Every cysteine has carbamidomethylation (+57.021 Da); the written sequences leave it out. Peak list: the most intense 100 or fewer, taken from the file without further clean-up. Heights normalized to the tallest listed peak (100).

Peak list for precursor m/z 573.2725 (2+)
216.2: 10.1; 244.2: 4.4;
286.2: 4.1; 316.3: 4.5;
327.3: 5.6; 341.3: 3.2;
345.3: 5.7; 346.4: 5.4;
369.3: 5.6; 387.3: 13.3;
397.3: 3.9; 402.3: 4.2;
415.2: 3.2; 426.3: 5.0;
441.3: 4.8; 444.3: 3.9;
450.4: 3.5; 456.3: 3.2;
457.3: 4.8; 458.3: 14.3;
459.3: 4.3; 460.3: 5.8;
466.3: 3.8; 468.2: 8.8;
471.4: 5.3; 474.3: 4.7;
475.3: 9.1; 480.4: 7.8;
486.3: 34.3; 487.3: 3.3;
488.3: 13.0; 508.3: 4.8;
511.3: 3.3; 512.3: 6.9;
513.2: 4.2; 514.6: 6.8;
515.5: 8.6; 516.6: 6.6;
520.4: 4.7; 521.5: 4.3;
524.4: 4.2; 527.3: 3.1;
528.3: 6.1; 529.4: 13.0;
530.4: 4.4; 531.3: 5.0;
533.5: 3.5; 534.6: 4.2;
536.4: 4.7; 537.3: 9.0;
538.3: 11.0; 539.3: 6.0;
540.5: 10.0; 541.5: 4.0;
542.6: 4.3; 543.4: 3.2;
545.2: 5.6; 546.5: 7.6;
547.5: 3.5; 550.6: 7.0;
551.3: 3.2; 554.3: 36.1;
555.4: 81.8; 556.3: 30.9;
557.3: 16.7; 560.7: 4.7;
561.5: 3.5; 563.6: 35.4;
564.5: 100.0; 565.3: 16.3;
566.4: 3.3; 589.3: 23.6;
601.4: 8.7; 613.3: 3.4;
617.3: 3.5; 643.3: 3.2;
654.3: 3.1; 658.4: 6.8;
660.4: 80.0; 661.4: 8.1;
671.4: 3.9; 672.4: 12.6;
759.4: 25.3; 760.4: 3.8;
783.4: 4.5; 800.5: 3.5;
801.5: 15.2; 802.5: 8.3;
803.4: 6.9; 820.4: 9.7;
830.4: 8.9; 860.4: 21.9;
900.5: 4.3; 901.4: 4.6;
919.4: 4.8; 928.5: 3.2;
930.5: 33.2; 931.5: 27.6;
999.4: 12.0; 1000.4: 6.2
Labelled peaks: 475.3 y4 | 589.3 y5 | 660.4 y6 | 759.4 y7 | 830.4 y8 | 387.3 b4 | 486.3 b5 | 671.4 b7 | 928.5 b9 | 999.4 b10 | 457.3 y4-H2O | 369.3 b4-H2O | 468.2 b5-H2O | 654.3 b7-NH3 | 783.4 b8-NH3 | 458.3 y4-NH3 or a5 | 564.5 parent-H2O++ | 487.3 b5 isotope | 661.4 y6 isotope | 760.4 y7 isotope | 1000.4 b10 isotope
Suggested sequence: ADEAVANEQAK 0.99
Elemental formula: C46H76N14O20; Precursor mass error: -4.9 ppm; Matched intensity: 35%; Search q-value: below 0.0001

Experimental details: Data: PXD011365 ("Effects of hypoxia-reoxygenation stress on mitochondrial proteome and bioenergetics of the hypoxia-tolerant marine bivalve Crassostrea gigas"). Derived from Magallana gigas. Recorded for this sample: material: gill mitochondria; extract: phosphoprotein-enriched mitochondrial proteins. Proteins were digested with trypsin. Fragmentation was done with CID. Fragments were measured at unit resolution, so match them within 0.5 m/z.